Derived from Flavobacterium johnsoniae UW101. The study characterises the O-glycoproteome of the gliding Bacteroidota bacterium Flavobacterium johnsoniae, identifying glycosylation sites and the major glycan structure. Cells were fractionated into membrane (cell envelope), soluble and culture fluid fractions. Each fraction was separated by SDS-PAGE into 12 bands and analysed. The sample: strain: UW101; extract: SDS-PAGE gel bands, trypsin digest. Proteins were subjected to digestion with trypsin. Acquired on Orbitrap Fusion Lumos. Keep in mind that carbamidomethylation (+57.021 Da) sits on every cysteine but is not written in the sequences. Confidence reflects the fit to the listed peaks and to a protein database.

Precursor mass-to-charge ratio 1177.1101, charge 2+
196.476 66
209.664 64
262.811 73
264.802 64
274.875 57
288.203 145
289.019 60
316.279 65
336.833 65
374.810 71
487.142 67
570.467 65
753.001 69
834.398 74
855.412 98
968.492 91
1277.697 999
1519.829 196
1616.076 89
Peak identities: 288.203 y2 +LR, 855.412 y7, 968.492 y8 +I, 1277.697 y11 +PVI, 1519.829 y13 +EI, 834.398 b8
Candidate peptides:
* YSAGELNVEIPVIISNHNDLR - strong, 90%
Formula: C103H165N29O34
Precursor error: -0.7 ppm
Share of listed intensity explained: 65%
Cleavages seen: 5 of 20
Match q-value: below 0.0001
From protein: Formyltetrahydrofolate deformylase (purU, A5FHG8)
Order not fixed by the main ion series: Y1-V8, E9-I10, P11-I13, S15-D19, L20-R21